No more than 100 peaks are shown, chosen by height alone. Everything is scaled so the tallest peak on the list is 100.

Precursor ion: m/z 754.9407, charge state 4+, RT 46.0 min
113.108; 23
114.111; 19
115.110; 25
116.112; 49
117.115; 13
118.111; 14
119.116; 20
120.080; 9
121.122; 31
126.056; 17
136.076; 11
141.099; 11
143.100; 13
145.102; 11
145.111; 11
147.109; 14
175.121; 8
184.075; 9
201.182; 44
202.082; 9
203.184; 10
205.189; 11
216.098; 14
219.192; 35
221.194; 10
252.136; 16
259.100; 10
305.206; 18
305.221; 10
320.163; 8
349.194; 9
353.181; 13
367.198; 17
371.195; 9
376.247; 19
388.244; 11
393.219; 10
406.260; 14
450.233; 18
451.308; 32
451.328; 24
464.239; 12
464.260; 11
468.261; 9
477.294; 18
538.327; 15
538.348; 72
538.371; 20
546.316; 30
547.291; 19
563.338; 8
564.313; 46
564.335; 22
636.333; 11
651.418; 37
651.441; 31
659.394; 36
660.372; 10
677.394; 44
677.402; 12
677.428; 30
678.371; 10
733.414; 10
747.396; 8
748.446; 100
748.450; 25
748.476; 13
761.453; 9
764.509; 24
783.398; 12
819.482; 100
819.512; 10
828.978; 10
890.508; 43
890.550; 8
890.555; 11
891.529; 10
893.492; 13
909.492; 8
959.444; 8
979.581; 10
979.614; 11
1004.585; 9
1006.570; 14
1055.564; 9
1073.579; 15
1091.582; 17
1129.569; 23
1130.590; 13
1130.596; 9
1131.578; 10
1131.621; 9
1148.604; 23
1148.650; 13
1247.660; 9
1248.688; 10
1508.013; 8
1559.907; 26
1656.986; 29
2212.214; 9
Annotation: 451.31 -> y1, 538.35 -> y2, 651.44 -> y3, 764.51 -> y4, 979.61 -> y6, 1559.91 -> y12, 1656.99 -> y13, 828.98 -> y13²⁺, 406.26 -> b1, 477.29 -> b2, 564.34 -> b3, 677.40 -> b4, 748.45 -> b5, 819.48 -> b6, 890.51 -> b7, 1004.59 -> b8, 1091.58 -> b9, 1148.60 -> b10, 538.33 -> y7-NH3²⁺, 546.32 -> b3-H2O, 659.39 -> b4-H2O, 1073.58 -> b9-H2O, 1130.60 -> b10-H2O, 1131.58 -> b10-NH3, 367.20 -> int PPTA, 113.11 -> tag reporter, 114.11 -> tag reporter, 115.11 -> tag reporter, 116.11 -> tag reporter, 117.12 -> tag reporter, 118.11 -> tag reporter, 119.12 -> tag reporter, 121.12 -> tag reporter
Potential peptides:
  [iTRAQ8plex]-TASLAAANSGVLPPPTATLSQLISK[iTRAQ8plex], high, 99%
Modified residues: an iTRAQ 8-plex tag on the N-terminus and an iTRAQ 8-plex tag on K25
Chemical formula: C120[13C]14H230N34[15N]2O41
Theoretical neutral mass: 3015.7430 Da
Bonds covered: 17 of 24
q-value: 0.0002
Observed mass: 3015.734 Da
Order not fixed by the main ion series: V11-L12, P14-L19, S20-Q21

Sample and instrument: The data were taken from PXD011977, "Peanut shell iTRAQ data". Organism of origin: Arachis hypogaea. Conditions of this sample: run type: fraction series; material: shell; extract: high-pH reversed-phase peptide fraction; itraq channels: mixed treatment conditions. Protease: trypsin. Spectra were acquired on TripleTOF 5600.